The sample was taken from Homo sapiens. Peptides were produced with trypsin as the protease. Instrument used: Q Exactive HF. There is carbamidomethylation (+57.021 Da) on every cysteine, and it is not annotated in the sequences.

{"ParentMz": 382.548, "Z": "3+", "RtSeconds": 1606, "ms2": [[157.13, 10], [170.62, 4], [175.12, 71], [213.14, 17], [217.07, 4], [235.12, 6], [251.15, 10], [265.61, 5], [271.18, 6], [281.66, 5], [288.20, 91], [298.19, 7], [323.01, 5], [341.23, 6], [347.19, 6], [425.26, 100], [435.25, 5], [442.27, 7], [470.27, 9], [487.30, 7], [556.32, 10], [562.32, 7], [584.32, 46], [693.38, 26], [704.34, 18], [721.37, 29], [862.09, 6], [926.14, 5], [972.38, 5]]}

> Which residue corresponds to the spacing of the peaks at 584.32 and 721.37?
A residue mass of 137.06, that of histidine (H), matches the observed gap of 137.05.

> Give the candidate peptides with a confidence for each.
ALRENHHLR
How sure: 99%

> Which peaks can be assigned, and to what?
425.26	y3
288.20	y2
175.12	y1
584.32	b5
721.37	b6
693.38	a6
704.34	b6-NH3
213.14	y3 2+
556.32	a5
157.13	a2
251.15	internal HL
470.27	b4
562.32	y4
442.27	a4
271.18	y2-NH3
341.23	b3
281.66	y4 2+